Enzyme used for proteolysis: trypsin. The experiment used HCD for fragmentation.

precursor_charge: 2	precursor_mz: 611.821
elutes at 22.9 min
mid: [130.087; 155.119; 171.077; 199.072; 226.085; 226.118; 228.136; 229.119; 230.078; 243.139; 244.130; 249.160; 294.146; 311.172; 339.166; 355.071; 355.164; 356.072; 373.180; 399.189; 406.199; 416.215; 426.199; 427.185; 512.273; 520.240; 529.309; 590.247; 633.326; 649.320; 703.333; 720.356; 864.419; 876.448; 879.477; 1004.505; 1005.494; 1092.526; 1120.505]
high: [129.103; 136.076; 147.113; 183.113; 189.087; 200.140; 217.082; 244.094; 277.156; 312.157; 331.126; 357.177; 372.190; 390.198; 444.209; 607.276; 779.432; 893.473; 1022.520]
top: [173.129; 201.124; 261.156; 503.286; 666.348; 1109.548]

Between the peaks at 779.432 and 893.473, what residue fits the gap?
The peaks are 114.041 apart, matching asparagine (N) with residue mass 114.043.

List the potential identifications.
  ISENIYIENK - 99%

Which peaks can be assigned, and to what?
{"147.113": "y1", "261.156": "y2", "390.198": "y3", "503.286": "y4", "666.348": "y5", "779.432": "y6", "893.473": "y7", "1022.520": "y8", "1109.548": "y9", "201.124": "b2", "444.209": "b4", "720.356": "b6", "129.103": "y1-18", "130.087": "y1-17", "244.130": "y2-17", "372.190": "y3-18", "649.320": "y5-17", "876.448": "y7-17", "1004.505": "y8-18", "1005.494": "y8-17", "1092.526": "y9-17", "183.113": "b2-18", "312.157": "b3-18", "426.199": "b4-18", "427.185": "b4-17", "703.333": "b6-17", "173.129": "a2", "416.215": "a4", "189.087": "int. SE-28", "199.072": "int. SE-18", "200.140": "int. NI-28", "217.082": "int. SE", "226.085": "int. EN-18", "228.136": "int. NI", "244.094": "int. EN", "249.160": "int. IY-28", "277.156": "int. IY", "331.126": "int. SEN", "339.166": "int. ENI-18", "357.177": "int. ENI", "406.199": "int. YIE", "520.240": "int. ENIY", "136.076": "imm(Y)"}